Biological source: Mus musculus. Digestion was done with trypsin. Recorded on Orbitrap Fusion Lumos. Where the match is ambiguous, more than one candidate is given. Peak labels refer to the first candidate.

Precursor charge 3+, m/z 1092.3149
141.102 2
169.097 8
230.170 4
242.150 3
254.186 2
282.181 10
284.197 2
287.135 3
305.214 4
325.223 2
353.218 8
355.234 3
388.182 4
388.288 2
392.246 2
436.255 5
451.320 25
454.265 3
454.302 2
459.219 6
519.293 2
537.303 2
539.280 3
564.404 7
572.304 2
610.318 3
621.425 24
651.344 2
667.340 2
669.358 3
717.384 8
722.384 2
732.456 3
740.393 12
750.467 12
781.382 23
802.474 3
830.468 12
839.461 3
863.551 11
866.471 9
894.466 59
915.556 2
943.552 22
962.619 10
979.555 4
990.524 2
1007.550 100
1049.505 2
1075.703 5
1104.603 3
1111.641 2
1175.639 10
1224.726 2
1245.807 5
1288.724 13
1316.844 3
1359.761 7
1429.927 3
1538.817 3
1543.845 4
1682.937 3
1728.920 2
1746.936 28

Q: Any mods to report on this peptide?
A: Yes. Mods: a TMTpro tag on the N-terminus, oxidation on M2 and a TMTpro tag on K27.

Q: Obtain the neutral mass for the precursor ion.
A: 3273.923 Da = 3 × (m/z − 1.00728).

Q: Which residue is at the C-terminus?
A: K, lysine.

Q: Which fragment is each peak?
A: {"451.320": "y1 +K(+304.21)", "564.404": "y2 +L", "621.425": "y3 +G", "750.467": "y4 +E", "863.551": "y5 +L", "962.619": "y6 +V", "1075.703": "y7 +I", "1245.807": "y9 +GL", "1316.844": "y10 +A", "1429.927": "y11 +I", "392.246": "b1 +(+304.21)-S", "539.280": "b2 +M(+15.99)", "610.318": "b3 +A", "667.340": "b4 +G", "781.382": "b5 +N", "894.466": "b6 +I", "1007.550": "b7 +I", "1104.603": "b8 +P", "1175.639": "b9 +A", "1288.724": "b10 +I", "1359.761": "b11 +A", "1746.936": "b15", "732.456": "y4-H2O", "717.384": "b5-CH4SO", "830.468": "b6-CH4SO", "943.552": "b7-CH4SO", "990.524": "b7-NH3", "1111.641": "b9-CH4SO", "1224.726": "b10-CH4SO", "1543.845": "b13-H2O", "1682.937": "b15-CH4SO", "1728.920": "b15-H2O", "866.471": "a6", "979.555": "a7", "141.102": "internal PA-CO", "169.097": "internal PA", "242.150": "internal IAG", "282.181": "internal IPA", "284.197": "internal AVI", "287.135": "internal TNA", "353.218": "internal PAIA", "355.234": "internal AVIA", "388.182": "internal ATTN", "454.265": "internal PAIAT", "305.214": "cleaved tag"}

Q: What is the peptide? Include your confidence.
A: (+304.21)-SM(+15.99)AGNIIPAIATTNAVIAGLIVLEGLK(+304.21)
Confidence: secure, 99%

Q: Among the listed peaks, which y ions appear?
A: y1, y2, y3, y4, y5, y6, y7, y9, y10 and y11.